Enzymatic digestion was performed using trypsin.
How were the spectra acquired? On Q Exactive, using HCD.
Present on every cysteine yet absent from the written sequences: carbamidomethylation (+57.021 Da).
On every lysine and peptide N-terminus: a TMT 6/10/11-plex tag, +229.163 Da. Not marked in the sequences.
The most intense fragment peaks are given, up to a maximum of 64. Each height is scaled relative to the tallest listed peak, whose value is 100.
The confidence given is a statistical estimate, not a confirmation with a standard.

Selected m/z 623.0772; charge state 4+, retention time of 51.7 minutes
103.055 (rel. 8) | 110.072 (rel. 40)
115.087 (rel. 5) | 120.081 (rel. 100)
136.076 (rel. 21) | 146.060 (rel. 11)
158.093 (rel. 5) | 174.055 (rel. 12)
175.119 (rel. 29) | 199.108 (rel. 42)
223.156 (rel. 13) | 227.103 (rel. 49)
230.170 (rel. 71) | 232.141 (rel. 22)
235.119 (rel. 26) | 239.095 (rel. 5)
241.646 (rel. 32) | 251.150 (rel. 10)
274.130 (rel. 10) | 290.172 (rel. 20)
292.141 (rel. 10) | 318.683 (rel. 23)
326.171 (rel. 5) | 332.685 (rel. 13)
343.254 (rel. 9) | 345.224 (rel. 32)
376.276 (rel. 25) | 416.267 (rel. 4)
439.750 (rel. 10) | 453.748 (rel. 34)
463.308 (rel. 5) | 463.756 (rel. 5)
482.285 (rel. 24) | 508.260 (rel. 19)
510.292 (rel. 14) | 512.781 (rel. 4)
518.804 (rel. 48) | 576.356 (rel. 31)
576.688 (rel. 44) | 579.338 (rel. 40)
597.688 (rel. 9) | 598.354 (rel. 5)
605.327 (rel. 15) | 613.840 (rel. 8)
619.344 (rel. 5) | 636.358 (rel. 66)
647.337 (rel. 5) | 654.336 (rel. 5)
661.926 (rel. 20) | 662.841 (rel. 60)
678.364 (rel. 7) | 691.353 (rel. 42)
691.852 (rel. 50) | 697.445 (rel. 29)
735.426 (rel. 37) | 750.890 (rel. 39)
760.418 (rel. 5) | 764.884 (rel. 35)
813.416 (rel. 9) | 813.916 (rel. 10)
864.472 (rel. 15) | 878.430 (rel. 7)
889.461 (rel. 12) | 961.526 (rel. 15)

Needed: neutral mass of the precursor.
With 1.00728 as the proton mass, (m/z − 1.00728) × 4 = 2488.280 Da.

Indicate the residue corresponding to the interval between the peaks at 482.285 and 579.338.
A difference of 97.053 is observed; it matches proline (P), residue mass 97.053.

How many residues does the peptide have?
Its length is 19 residues.

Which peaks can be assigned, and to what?
mz,ion
110.072,immonium H
120.081,immonium F
136.076,immonium Y
158.093,y1-NH3+
175.119,y1+
199.108,int PE-CO
223.156,int HI-CO
227.103,int PE
230.170,tag ion
232.141,y2+
235.119,int PH
241.646,y4++
251.150,int HI
290.172,y5++
292.141,int GPH
318.683,y6++
326.171,int PEV
332.685,b3++
345.224,y3+
453.748,b5++
482.285,y4+
508.260,b2+
510.292,b6++
579.338,y5+
605.327,b7++
636.358,y6+
647.337,b3-NH3+
662.841,b8++
691.353,b9++
691.852,b9++ 13C
735.426,y7+
760.418,b4-NH3+
764.884,b10++
813.416,b11++
813.916,b11++ 13C
864.472,y8+
889.461,b5-NH3+
961.526,y9+

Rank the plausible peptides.
YDRLEIW(+3.99)DGFPEVGPHIGR
Reliability: probable
Alternatives: none close

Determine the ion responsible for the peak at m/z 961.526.
m/z 961.526 is identified as y9+, representing the last 9 residues (PEVGPHIGR), charge 1+.

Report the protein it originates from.
Neuropilin-1 (Nrp1, P97333), residues 208 to 226.

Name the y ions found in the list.
y1, y2, y3, y4, y5, y6, y7, y8 and y9.

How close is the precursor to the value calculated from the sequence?
Referenced to the computed m/z of 623.0748, the error is +3.8 ppm.